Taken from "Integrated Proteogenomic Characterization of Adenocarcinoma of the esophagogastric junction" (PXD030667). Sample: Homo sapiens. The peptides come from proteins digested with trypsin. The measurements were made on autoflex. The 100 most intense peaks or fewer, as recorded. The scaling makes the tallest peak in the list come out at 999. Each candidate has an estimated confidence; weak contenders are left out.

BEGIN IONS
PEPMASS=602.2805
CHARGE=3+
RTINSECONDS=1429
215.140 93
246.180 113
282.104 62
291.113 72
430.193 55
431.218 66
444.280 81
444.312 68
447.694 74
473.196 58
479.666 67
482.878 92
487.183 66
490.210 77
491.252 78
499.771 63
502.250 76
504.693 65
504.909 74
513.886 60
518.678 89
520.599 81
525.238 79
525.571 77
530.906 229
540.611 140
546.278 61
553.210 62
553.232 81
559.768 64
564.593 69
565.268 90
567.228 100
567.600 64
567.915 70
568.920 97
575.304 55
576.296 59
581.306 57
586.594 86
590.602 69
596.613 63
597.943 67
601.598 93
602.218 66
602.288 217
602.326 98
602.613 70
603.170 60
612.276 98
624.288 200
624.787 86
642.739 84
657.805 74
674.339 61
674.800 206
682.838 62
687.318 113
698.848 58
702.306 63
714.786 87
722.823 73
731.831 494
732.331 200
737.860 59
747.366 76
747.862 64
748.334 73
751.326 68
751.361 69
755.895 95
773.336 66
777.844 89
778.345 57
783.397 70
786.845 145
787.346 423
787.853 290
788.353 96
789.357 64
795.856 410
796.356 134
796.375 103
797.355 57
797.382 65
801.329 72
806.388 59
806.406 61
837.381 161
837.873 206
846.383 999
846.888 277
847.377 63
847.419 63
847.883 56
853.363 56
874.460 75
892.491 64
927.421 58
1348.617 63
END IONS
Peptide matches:
1) ITQNTEQELHS[Phospho]PTVK, probability 98%
PTMs: phosphorylation on S11; Formula: C73H122N21O30P; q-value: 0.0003; Protein: Protein POF1B (POF1B, Q8WVV4); Position in protein: 113-127; Taxon: Homo sapiens; Cleavage: one end was not made by the enzyme
What each peak is: [(215.14, "b2"), (246.18, "y2"), (431.22, "y7++"), (444.28, "y4"), (473.20, "int(QNTE)"), (530.91, "y13+++"), (559.77, "y9++"), (564.59, "y14+++"), (575.30, "y10-H3PO4++"), (596.61, "prec-NH3+++"), (602.29, "prec+++"), (624.29, "y10++"), (624.79, "y10++ isotope"), (674.80, "y11++"), (682.84, "y12-H3PO4++"), (687.32, "b6"), (722.82, "y12-H2O++"), (731.83, "y12++"), (732.33, "y12++ isotope"), (748.33, "y6"), (786.85, "y13-H2O++"), (787.35, "y13-NH3++"), (787.85, "y13-NH3++ isotope"), (788.35, "y13-NH3++ 2nd isotope"), (795.86, "y13++"), (796.36, "y13++ isotope"), (837.38, "y14-H2O++"), (837.87, "y14-NH3++"), (846.38, "y14++"), (846.89, "y14++ isotope"), (892.49, "y8-H3PO4"), (927.42, "b8-NH3"), (1348.62, "y11")]